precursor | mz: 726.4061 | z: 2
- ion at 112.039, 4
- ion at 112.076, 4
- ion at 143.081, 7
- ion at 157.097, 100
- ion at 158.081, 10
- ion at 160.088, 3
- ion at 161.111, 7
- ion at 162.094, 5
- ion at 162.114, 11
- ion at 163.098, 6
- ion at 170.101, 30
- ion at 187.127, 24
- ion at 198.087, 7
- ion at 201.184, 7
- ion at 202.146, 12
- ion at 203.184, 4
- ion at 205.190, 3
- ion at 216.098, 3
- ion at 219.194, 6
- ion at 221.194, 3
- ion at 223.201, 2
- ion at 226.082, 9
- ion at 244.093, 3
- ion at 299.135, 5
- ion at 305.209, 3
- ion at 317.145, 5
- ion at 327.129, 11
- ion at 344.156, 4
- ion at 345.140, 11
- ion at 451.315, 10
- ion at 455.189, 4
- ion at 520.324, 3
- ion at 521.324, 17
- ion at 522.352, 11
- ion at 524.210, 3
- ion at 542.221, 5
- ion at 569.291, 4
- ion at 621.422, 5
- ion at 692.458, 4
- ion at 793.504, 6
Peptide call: [Acetyl]-SNTQSVTAVAK[iTRAQ8plex] [very high]
Modifications: acetylation on the N-terminus and an iTRAQ 8-plex tag on K11
Bond coverage: 7 of 10
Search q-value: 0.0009
Taxon: Phaeodactylum tricornutum
Order not fixed by the main ion series: S1-N2, Q4-V6
Identified fragments:
451.315,y1
522.352,y2
621.422,y3
692.458,y4
793.504,y5
244.093,b2
345.140,b3
226.082,b2-18
327.129,b3-18
455.189,b4-18
542.221,b5-18
216.098,a2
317.145,a3
344.156,internal NTQ
305.209,tag ion

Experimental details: The origin of the sample is Phaeodactylum tricornutum. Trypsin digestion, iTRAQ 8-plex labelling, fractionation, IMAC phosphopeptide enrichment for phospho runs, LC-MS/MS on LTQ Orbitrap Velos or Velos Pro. Experimental condition: material: cells. Protease: trypsin. Mass spectrometer: LTQ Orbitrap Velos.